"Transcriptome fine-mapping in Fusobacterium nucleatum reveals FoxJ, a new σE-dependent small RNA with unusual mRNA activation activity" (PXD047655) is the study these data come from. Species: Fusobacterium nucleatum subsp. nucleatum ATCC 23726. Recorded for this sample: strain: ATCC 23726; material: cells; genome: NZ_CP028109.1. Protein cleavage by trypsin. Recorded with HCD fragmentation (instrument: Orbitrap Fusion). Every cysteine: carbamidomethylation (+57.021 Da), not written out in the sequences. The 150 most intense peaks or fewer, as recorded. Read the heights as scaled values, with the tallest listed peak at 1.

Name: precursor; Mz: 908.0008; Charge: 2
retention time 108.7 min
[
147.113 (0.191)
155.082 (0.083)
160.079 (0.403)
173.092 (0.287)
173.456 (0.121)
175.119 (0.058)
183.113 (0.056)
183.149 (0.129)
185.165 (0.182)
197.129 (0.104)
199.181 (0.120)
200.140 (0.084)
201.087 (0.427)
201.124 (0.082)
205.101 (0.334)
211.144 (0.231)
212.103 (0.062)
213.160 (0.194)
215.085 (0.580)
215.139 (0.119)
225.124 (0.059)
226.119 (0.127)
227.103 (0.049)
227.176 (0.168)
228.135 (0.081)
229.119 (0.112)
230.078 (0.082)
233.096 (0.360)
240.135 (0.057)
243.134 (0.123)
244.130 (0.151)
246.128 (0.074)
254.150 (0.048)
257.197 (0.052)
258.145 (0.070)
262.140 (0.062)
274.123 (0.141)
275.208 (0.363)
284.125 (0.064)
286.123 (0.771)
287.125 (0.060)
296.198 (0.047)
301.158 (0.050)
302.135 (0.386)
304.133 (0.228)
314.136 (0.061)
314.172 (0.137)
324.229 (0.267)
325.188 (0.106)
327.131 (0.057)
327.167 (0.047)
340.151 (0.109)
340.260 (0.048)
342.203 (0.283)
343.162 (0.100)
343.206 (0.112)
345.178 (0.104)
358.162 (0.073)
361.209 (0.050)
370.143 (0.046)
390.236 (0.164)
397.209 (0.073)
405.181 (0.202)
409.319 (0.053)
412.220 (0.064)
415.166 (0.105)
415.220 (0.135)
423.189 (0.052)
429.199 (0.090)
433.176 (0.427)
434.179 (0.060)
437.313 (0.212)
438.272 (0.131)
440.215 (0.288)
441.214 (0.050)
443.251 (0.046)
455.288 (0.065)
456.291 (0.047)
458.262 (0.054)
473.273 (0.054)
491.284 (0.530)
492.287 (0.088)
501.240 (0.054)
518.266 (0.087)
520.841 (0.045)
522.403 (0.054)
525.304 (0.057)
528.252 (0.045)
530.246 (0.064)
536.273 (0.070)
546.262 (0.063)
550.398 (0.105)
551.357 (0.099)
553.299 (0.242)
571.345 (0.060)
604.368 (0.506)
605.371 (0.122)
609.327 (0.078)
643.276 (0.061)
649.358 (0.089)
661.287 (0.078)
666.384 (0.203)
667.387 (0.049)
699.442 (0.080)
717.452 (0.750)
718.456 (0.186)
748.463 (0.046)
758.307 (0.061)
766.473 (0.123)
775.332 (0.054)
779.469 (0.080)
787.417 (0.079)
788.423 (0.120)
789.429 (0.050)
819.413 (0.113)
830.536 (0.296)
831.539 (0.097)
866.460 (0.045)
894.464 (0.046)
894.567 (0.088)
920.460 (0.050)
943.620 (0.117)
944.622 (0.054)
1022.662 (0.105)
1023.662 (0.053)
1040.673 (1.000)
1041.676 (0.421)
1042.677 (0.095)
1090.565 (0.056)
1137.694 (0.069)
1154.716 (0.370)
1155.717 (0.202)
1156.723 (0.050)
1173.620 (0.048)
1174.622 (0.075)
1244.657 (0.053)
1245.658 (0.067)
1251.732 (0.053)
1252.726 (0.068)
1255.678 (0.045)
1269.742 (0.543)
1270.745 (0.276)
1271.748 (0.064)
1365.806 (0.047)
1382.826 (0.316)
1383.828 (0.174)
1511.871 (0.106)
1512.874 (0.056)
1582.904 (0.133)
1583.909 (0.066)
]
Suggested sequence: MTAELDNPLILLTDKK - firm
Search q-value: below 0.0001; Protein: Chaperonin GroEL (groEL, Q8R5X7); Protein positions: 209-224; Observed mass: 1813.987 Da
Fragment annotation: 147.113 is y1 | 155.082 is internal TA-18 | 173.092 is internal TA | 183.149 is internal PL-28 | 197.129 is internal LT-18 | 199.181 is internal LI-28 | 201.087 is internal AE | 201.124 is internal LD-28 | 205.101 is a2 | 211.144 is internal PL | 212.103 is internal NP | 215.085 is b2-18 | 215.139 is internal LT | 225.124 is internal EL-18 | 227.176 is internal LI | 229.119 is internal LD | 230.078 is internal DN | 233.096 is b2 | 243.134 is internal EL | 244.130 is internal DK | 257.197 is y2-18 | 275.208 is y2 | 284.125 is internal TAE-18 | 286.123 is b3-18 | 287.125 is b3-18+i | 302.135 is internal TAE | 304.133 is b3 | 314.172 is internal AEL | 324.229 is internal PLI | 325.188 is internal NPL | 327.131 is internal DNP | 327.167 is internal TDK-18 | 340.151 is internal ELD-18 | 340.260 is internal LIL | 343.162 is internal LDN | 345.178 is internal TDK | 358.162 is internal ELD | 390.236 is y3 | 405.181 is a4 | 415.166 is b4-18 | 415.220 is internal TAEL | 429.199 is internal AELD | 433.176 is b4 | 434.179 is b4+i | 437.313 is internal PLIL | 438.272 is internal NPLI | 440.215 is internal LDNP | 441.214 is internal LDNP+i | 443.251 is internal LLTD | 458.262 is internal LTDK | 473.273 is y4-18 | 491.284 is y4 | 492.287 is y4+i | 518.266 is a5 | 520.841 is y9(2+) | 528.252 is b5-18 | 546.262 is b5 | 550.398 is internal PLILL | 604.368 is y5 | 605.371 is y5+i | 643.276 is b6-18 | 661.287 is b6 | 699.442 is y6-18 | 717.452 is y6 | 718.456 is y6+i | 758.307 is b7-17 | 775.332 is b7 | 830.536 is y7 | 831.539 is y7+i | 943.620 is y8 | 944.622 is y8+i | 1022.662 is y9-18 | 1023.662 is y9-18+i | 1040.673 is y9 | 1041.676 is y9+i | 1042.677 is y9+2i | 1137.694 is y10-17 | 1154.716 is y10 | 1155.717 is y10+i | 1156.723 is y10+2i | 1251.732 is y11-18 | 1252.726 is y11-17 | 1269.742 is y11 | 1270.745 is y11+i | 1271.748 is y11+2i | 1365.806 is y12-17 | 1382.826 is y12 | 1383.828 is y12+i | 1511.871 is y13 | 1512.874 is y13+i | 1582.904 is y14 | 1583.909 is y14+i